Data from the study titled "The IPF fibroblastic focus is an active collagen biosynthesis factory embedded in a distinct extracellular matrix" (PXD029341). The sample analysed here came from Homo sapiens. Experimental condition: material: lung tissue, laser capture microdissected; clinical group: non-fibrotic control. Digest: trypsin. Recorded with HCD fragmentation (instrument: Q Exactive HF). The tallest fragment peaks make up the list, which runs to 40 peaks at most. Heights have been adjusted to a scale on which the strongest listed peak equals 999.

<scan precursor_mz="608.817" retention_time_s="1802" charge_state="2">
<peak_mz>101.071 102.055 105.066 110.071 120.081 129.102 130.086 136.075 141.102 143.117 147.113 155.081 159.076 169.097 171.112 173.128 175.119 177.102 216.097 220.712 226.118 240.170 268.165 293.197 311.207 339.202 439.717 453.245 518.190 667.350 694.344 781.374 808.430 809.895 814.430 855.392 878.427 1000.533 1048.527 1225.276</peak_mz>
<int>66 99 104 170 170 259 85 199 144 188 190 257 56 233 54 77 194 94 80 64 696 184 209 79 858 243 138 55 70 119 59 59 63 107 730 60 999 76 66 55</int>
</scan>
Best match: APGIPSGM[Oxidation]ETLK
Estimated probability: 99%
Alternatives: nothing close
Modified residues: oxidation on M8 | Formula: C52H89N13O18S | Calculated monoisotopic mass: 1215.6169 Da | Explained intensity: 67% | Stretches of unproven order: A1-P2, G7-L11
Matched peaks:
102.055  immonium E
129.102  y1-H2O
130.086  y1-NH3
141.102  a2
147.113  y1
169.097  b2
226.118  b3
268.165  internal-PGI
311.207  a4
339.202  b4
439.717  y8²⁺
518.190  internal-PSGM[Oxidation]E
694.344  y6
781.374  y7
814.430  y8-CH4SO
878.427  y8
1048.527  y10